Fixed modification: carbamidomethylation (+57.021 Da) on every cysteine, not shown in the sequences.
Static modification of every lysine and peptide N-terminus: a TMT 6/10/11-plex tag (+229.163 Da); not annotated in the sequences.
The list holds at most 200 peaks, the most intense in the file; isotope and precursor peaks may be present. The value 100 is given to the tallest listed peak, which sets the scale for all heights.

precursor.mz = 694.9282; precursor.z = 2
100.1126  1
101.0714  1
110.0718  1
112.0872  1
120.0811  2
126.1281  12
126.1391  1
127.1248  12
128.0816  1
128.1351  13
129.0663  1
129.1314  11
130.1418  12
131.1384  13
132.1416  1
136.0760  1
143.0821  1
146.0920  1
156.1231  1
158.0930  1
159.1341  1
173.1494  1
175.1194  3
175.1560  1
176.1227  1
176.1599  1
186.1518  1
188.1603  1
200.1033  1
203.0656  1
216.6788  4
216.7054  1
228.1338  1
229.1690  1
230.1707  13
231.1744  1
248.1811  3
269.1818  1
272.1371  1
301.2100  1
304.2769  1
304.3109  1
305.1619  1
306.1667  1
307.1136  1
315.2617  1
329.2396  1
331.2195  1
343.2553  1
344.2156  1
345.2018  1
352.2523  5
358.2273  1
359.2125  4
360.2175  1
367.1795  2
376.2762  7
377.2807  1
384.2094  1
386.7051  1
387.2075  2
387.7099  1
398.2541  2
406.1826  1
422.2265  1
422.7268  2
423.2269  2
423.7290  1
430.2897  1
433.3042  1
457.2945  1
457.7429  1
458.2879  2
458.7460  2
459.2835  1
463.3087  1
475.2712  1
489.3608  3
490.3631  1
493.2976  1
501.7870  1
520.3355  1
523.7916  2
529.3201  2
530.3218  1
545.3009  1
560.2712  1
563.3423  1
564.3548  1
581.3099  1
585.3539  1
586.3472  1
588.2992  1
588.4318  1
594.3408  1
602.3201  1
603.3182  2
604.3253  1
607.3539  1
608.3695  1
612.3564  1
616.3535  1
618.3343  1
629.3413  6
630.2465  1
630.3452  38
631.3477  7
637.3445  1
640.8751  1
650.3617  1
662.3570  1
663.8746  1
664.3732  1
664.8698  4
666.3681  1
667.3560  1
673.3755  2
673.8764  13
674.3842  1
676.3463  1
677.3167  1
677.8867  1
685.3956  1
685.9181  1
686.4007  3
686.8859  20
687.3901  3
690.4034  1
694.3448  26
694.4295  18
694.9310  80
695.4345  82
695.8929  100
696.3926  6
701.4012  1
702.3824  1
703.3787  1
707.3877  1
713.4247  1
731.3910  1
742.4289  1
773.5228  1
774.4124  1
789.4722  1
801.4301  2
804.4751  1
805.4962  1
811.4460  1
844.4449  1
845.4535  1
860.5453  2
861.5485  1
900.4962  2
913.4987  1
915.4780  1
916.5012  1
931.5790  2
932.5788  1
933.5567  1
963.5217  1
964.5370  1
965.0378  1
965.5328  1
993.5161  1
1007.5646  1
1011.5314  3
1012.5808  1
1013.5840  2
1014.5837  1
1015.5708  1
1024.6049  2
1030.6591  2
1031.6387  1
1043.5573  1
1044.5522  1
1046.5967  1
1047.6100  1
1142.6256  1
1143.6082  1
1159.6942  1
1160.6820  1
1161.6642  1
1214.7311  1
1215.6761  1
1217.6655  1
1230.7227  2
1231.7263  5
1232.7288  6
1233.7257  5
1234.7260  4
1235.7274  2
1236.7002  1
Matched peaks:
- y(1), 376.2762
- y(2), 489.3608
- y(3), 588.4318
- y(5), 773.5228
- y(6), 860.5453
- y(7), 931.5790
- y(8), 1030.6591
- b(1), 359.2125
- b(2), 458.2879
- b(3), 529.3201
- b(4), 616.3535
- b(5), 673.3755
- b(6), 801.4301
- b(7), 900.4962
- b(8), 1013.5840
- y(7)-H2O^2, 457.2945
- a(1), 331.2195
- a(2), 430.2897
- parent-H2O^2, 685.9181
- parent^2, 694.9310
- imm Q, 101.0714
- cleaved tag, 230.1707
- tag reporter, 126.1281
- tag reporter, 127.1248
- tag reporter, 128.1351
- tag reporter, 129.1314
- tag reporter, 130.1418
- tag reporter, 131.1384
- tag reporter+i, 132.1416
- cleaved tag+i, 231.1744
- b(1)+i, 360.2175
- y(1)+i, 377.2807
- y(2)+i, 490.3631
- b(3)+i, 530.3218
- b(5)+i, 674.3842
- parent^2+i, 695.4345
- y(6)+i, 861.5485
- y(7)+i, 932.5788
- b(8)+i, 1014.5837
Candidates, best first: {"EVASGQVLK": "confident, 99%"}
Modifications: only the fixed ones
Mass error: -1.6 ppm
Explained intensity: 43%
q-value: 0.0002
Source protein: RCG46046 (Astn1, A6ID38)
Residues: 746-754
Observed mass: 1387.842 Da
Order taken from the database: none

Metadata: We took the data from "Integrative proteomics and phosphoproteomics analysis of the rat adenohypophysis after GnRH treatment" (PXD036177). The sample under study is from Rattus norvegicus. Sample details: material: adenohypophysis; multiplexed conditions: negative control and GnRH (gonadorelin) treated. Protease for the digest: trypsin. Which instrument and fragmentation? Q Exactive HF and HCD.